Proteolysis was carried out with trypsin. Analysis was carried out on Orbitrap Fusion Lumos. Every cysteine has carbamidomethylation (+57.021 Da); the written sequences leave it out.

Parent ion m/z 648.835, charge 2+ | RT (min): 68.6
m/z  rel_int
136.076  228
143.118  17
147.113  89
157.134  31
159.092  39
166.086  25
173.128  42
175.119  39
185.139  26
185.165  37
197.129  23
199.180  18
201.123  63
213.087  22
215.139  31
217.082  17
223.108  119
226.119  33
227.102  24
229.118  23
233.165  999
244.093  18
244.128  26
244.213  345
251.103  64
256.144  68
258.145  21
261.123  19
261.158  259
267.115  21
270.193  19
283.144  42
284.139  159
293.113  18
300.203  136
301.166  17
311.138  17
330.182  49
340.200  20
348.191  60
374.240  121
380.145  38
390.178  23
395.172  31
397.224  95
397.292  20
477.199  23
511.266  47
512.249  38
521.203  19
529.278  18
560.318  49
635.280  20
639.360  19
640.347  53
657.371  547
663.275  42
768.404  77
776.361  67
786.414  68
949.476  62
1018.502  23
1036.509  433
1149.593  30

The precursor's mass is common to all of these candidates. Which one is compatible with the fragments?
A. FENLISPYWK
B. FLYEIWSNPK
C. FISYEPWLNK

Candidate C, FISYEPWLNK.

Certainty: 99%
Annotation: imm Y (136.076) | y1 (147.113) | imm W (159.092) | int. IS-CO (173.128) | int. IS (201.123) | int. SY-CO (223.108) | int. EP (227.102) | a2 (233.165) | y2-NH3 (244.128) | int. SY (251.103) | int. PW-CO (256.144) | b2 (261.158) | int. PW (284.139) | int. YE (293.113) | b3-H2O (330.182) | b3 (348.191) | y3 (374.240) | int. SYE (380.145) | int. PWL (397.224) | int. SYEP (477.199) | int. PWLN (511.266) | y4 (560.318) | y5-NH3 (640.347) | y5 (657.371) | y6-H2O (768.404) | y6 (786.414) | y7 (949.476) | b8-H2O (1018.502) | b8 (1036.509) | y9 (1149.593)